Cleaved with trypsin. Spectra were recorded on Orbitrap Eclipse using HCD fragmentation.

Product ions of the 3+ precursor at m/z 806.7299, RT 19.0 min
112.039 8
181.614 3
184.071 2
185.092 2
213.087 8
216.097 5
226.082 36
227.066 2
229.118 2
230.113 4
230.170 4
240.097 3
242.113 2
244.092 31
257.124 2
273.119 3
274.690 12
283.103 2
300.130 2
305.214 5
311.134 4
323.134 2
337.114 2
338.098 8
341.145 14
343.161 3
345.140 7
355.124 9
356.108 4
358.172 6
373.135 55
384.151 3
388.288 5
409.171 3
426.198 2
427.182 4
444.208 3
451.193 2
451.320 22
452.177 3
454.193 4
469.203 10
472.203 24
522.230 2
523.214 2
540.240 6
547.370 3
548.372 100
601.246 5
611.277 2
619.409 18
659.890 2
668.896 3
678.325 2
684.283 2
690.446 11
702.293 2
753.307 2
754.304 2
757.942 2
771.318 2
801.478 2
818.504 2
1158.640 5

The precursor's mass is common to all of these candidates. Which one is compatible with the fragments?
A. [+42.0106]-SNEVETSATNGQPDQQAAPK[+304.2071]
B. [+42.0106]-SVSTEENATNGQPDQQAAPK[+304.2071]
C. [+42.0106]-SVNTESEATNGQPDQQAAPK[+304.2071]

A

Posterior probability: 99%
Peaks accounted for: 185.09 int. PD-CO, 213.09 int. PD, 216.10 a2, 226.08 b2-H2O, 227.07 b2-NH3, 229.12 int. EV, 244.09 b2, 257.12 int. QQ, 273.12 int. TNG, 274.69 y2++, 300.13 int. NGQ, 305.21 cleaved tag, 341.15 int. QPD, 343.16 int. NEV, 345.14 a3, 355.12 b3-H2O, 356.11 b3-NH3, 373.14 b3, 444.21 a4, 451.32 y1, 454.19 b4-H2O, 469.20 int. QPDQ, 472.20 b4, 540.24 int. PDQQA, 548.37 y2, 601.25 b5, 611.28 int. PDQQAA, 619.41 y3, 684.28 b6-H2O, 690.45 y4, 702.29 b6, 771.32 b7-H2O, 801.48 y5-NH3, 818.50 y5, 1158.64 y8